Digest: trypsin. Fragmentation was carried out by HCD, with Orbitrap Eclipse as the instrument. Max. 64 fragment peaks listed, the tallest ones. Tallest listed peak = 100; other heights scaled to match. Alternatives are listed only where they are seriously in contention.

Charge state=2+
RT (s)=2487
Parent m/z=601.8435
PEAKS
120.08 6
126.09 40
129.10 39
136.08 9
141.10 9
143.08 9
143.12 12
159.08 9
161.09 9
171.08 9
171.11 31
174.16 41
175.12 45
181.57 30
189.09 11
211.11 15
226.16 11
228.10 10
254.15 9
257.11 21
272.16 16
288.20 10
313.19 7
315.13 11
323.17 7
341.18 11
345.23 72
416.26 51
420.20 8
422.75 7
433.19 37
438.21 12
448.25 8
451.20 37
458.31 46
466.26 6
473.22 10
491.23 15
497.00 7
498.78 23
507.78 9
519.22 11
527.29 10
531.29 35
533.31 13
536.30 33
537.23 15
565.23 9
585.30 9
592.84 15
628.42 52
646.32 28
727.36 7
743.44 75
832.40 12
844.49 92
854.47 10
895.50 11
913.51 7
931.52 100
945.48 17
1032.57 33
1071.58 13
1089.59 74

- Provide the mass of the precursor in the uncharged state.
  1201.672 Da, the result of (m/z minus 1.00728) times 2.

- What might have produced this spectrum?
  LGTSTDK[Acetyl]IGLR [near certain]

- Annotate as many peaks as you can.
  126.09: imm. K(ac)-NH3
143.12: a2
159.08: internal GT
161.09: internal TS-CO
171.08: internal TS-H2O
171.11: b2
175.12: y1
189.09: internal TS
254.15: b3-H2O
272.16: b3
288.20: y2
341.18: b4-H2O
345.23: y3
422.75: y7++
458.31: y4
466.26: y8++
507.78: y9-H2O++
536.30: y10-H2O++
592.84: precursor-H2O++
628.42: y5
727.36: b7-H2O
743.44: y6
844.49: y7
913.51: y8-H2O
931.52: y8
1032.57: y9
1071.58: y10-H2O
1089.59: y10

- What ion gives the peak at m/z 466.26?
  m/z 466.26: y8++, the last 8 residues (STDKIGLR), charge 2+.

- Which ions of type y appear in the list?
  y1, y2, y3, y4, y5, y6, y7, y8, y9 and y10.

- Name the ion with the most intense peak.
  m/z 931.52: y8, the last 8 residues (STDKIGLR), charge 1+.

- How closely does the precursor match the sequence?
  The deviation from the calculated m/z of 601.8406 is +4.8 ppm.